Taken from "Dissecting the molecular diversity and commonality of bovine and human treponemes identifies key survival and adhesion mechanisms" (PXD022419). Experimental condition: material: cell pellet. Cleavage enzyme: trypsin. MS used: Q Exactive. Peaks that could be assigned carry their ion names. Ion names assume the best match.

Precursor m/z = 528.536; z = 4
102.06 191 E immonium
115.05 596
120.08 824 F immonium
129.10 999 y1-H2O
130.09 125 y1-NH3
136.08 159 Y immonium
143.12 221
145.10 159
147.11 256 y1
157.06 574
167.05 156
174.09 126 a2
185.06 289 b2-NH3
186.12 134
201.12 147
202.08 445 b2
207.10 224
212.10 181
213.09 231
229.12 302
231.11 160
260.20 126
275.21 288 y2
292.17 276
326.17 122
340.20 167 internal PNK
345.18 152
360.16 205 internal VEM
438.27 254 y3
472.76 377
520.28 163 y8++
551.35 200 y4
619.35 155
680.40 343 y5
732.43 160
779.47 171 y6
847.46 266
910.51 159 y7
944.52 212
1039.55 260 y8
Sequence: SNPNKLFTAVEMVELYKK [99%]
Mods: none
Matched intensity: 53%
Backbone bonds with an ion: 9 of 17
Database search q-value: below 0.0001
Protein: Enolase (eno, A0AAE6M6D2)
Order not shown by the fragments: S1-N2, P3-V10
Probably mixed in: IPDIVMELK [z=2] - y2 260.20, b3 326.17, y5 619.35, y6 732.43, y7 847.46, y8 944.52